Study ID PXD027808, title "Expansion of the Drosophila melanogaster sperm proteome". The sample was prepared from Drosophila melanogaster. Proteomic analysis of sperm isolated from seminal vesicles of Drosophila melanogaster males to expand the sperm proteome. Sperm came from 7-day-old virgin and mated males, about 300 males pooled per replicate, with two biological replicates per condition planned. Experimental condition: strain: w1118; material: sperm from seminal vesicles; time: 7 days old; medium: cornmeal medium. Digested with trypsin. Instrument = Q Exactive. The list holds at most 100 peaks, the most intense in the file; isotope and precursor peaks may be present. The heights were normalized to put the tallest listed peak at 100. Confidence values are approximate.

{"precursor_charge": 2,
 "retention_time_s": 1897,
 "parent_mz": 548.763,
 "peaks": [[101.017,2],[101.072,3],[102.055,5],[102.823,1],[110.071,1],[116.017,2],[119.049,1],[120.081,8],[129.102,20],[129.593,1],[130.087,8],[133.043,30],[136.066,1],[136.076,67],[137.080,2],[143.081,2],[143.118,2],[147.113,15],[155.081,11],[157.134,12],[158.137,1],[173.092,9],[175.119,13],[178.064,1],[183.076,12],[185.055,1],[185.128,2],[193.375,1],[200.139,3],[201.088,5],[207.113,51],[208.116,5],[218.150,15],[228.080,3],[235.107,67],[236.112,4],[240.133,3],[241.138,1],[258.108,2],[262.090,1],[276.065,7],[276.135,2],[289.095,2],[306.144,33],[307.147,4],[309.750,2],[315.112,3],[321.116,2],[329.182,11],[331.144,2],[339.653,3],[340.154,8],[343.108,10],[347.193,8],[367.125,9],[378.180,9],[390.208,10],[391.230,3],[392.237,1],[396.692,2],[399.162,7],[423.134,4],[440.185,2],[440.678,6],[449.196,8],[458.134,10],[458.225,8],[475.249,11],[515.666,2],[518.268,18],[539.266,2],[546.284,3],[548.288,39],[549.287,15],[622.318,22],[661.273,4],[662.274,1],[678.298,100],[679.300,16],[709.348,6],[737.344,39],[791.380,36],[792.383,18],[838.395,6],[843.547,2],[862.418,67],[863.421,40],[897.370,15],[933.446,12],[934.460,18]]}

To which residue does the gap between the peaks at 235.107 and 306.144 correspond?
The spacing comes out at 71.037. That corresponds to alanine (A), residue mass 71.037.

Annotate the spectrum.
ion	m/z
y1+ +R	175.119
y3+ +SQ	390.208
y4+ +Q	518.268
y5+ +C(+57.02)	678.298
y5++	339.653
y6+ +I	791.380
y7+ +A	862.418
b2+ +YA	235.107
b3+ +A	306.144
y5-NH3+	661.273
y8-H2O++	458.225
a2+	207.113
internal AA	143.081
internal AI-CO	157.134
internal AI	185.128
internal C(+57.02)Q	289.095
imm. Q	101.072
imm. C(cam)	133.043
imm. Y	136.076
imm. Y M+1	137.080
internal AI-CO M+1	158.137
a2+ M+1	208.116
b2+ M+1	236.112
b3+ M+1	307.147
y5-NH3+ M+1	662.274
y5+ M+1	679.300
y6+ M+1	792.383
y7+ M+1	863.421

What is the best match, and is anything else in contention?
YAAIC(+57.02)QSQR [99%]

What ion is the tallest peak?
Peak m/z 678.298 -> y5+: the last 5 residues (CQSQR), charge 1+.